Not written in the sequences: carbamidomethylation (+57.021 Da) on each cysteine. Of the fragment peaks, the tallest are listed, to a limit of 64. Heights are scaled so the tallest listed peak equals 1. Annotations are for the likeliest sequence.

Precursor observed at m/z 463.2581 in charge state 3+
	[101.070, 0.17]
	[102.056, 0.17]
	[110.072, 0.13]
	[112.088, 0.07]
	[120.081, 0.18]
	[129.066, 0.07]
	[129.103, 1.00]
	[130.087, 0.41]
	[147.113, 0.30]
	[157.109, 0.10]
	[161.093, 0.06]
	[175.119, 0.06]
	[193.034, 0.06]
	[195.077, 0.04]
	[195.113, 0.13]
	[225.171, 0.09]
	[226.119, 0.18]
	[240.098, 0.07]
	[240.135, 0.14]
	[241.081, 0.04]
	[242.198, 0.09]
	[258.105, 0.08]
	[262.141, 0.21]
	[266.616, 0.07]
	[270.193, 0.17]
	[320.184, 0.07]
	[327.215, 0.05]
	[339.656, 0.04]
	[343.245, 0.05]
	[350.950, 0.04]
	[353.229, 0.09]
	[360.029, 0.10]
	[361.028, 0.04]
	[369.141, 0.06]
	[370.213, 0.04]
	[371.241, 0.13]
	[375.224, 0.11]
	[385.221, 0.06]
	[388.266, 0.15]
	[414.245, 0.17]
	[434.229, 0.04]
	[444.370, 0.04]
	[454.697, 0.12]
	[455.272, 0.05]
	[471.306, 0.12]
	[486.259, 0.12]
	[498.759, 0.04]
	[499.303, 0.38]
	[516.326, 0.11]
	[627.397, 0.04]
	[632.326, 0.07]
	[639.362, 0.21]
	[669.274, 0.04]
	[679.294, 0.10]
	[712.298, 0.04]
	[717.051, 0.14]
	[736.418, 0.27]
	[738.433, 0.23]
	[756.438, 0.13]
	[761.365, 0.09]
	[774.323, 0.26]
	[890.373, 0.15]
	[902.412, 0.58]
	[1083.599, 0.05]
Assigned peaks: {"imm(Q)": 101.070, "imm(E)": 102.056, "imm(R-NH3)": 112.088, "y1-H2O": 129.103, "y1-NH3": 130.087, "y1": 147.113, "a2": 242.198, "y2": 262.141, "b2": 270.193, "a3": 343.245, "b3-H2O": 353.229, "b6-NH3^2": 370.213, "b3": 371.241, "y3": 375.224, "a4": 471.306, "y4-NH3": 486.259, "b8-NH3^2": 498.759, "b4": 499.303, "b5": 627.397, "y5": 632.326, "b6-H2O": 738.433, "b6": 756.438, "y6": 761.365}
Sequences that fit:
  RLTQKEEQLDK - 99%
Mods: none | Molecular formula: C58H102N18O21 | Theoretical neutral mass: 1386.7467 Da | Precursor mass error: +4.2 ppm | Backbone bonds with an ion: 8 of 10 | Precursor neutral mass: 1386.752 Da | Residues whose order the peaks leave open: R1-L2, E7-Q8

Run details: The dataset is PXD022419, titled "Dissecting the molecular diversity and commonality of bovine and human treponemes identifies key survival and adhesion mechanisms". Conditions of this sample: material: cell pellet. Proteins were subjected to digestion with trypsin. These spectra were measured on Q Exactive.